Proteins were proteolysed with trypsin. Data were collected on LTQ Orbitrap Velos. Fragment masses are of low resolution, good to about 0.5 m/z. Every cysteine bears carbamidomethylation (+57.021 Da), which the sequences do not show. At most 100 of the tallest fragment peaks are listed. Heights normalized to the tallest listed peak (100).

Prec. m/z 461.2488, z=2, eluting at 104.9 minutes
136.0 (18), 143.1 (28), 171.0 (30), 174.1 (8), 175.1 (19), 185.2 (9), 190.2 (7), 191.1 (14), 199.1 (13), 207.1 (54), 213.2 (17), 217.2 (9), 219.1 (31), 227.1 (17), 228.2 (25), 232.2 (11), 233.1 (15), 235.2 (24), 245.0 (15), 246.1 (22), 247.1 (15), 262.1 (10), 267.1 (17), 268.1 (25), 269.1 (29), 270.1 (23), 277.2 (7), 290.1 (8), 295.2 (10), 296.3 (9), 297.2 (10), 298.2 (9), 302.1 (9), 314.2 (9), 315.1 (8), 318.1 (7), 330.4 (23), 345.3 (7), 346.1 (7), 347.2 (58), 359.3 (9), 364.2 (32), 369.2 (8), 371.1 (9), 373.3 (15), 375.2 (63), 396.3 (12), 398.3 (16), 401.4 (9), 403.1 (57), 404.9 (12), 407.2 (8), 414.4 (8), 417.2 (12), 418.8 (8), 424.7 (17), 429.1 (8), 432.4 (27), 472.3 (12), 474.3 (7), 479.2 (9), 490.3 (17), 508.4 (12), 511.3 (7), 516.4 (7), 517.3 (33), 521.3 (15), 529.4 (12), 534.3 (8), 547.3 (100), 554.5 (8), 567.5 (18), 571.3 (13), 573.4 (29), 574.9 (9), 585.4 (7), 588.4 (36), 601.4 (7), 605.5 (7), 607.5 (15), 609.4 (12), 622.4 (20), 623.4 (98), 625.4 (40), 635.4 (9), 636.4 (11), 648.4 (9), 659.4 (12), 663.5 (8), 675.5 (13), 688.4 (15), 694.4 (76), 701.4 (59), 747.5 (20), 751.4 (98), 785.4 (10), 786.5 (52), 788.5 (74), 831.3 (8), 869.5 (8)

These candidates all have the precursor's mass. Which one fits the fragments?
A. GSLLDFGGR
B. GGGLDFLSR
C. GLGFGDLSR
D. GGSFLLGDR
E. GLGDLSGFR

C
Matched b and y ions by option: 6 for A, 6 for B, 11 for C, 7 for D and 8 for E.

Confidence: 0.99
Ions assigned: a2 (143.1), b2 (171.0), y1 (175.1), b3 (228.2), y2 (262.1), y3 or b4 (375.2), y4-H2O (472.3), y4 (490.3), y5 (547.3), y6 (694.4), y7 (751.4)